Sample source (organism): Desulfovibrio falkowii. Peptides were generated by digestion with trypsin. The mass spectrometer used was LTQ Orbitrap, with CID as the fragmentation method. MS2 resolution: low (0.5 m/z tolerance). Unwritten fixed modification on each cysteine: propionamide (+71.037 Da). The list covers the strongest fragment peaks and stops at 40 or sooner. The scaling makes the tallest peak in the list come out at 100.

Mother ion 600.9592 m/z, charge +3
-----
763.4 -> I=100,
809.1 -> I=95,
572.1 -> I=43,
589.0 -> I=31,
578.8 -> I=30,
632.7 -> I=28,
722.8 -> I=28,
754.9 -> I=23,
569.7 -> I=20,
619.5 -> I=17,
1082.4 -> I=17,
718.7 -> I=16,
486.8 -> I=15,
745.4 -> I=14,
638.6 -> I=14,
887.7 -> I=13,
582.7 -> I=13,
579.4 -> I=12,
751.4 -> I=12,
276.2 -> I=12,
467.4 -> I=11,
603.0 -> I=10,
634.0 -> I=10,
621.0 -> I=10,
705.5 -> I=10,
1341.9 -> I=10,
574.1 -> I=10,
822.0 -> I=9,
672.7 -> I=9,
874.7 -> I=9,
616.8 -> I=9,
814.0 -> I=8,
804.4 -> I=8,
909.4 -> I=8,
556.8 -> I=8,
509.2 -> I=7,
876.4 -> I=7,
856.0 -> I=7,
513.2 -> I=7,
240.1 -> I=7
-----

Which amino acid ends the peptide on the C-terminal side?
K = lysine.

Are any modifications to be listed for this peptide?
The answer is no.

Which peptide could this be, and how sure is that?
SPDGSTYNAYLIKDEK
Confidence in the match: 99%

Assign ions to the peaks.
763.4 b14^2+
809.1 y14^2+
572.1 y15^3+
722.8 y12^2+
745.4 y6
751.4 y13^2+
276.2 y2
804.4 b8-18
876.4 b9-17

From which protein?
FprA family A-type flavoprotein (Defa_01770, A0ABQ0E4L8), residues 29 to 44.

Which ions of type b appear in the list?
b14.

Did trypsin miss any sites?
Count: 1. Location: after K13.

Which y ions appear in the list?
y2, y6, y12, y13, y14 and y15.